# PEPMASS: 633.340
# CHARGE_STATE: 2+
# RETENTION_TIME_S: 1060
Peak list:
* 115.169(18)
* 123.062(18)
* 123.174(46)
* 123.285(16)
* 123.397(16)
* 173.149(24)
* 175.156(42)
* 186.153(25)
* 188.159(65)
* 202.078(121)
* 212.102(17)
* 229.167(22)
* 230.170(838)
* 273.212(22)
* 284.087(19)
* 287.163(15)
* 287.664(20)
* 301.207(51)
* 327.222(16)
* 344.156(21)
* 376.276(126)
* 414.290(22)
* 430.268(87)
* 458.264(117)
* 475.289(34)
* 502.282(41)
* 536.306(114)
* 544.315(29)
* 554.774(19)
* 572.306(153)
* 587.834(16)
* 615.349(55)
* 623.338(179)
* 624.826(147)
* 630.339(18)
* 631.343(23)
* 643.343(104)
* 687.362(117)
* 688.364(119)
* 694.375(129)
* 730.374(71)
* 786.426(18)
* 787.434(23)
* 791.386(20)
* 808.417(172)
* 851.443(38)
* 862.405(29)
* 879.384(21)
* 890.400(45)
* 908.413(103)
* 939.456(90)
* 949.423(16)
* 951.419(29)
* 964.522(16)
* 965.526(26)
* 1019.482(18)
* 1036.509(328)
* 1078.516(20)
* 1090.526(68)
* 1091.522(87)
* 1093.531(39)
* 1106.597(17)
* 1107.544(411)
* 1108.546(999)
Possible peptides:
#1 [TMT6plex]-PMNASC[Carbamidomethyl]K[TMT6plex], 99%
Formula: C47[13C]8H94N12[15N]2O15S2 | Matched intensity: 44%
Labelled peaks: 230.170 [tag ion], 327.222 [b1], 376.276 [y1], 430.268 [a2], 458.264 [b2], 536.306 [y2], 544.315 [a3], 572.306 [b3], 615.349 [a4], 623.338 [y3], 624.826 [p-NH3^2], 643.343 [b4], 694.375 [y4], 730.374 [b5], 791.386 [y5-NH3], 808.417 [y5], 862.405 [a6], 890.400 [b6], 939.456 [y6]

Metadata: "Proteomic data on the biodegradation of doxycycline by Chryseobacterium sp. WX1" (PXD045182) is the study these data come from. Material from Chryseobacterium sp. P567 was analysed. The sample: strain: WX1; material: cells; time: 24 h; medium: doxycycline degradation medium. The peptides result from digestion with trypsin. Mass spectrometer Orbitrap Exploris 480, fragmentation HCD.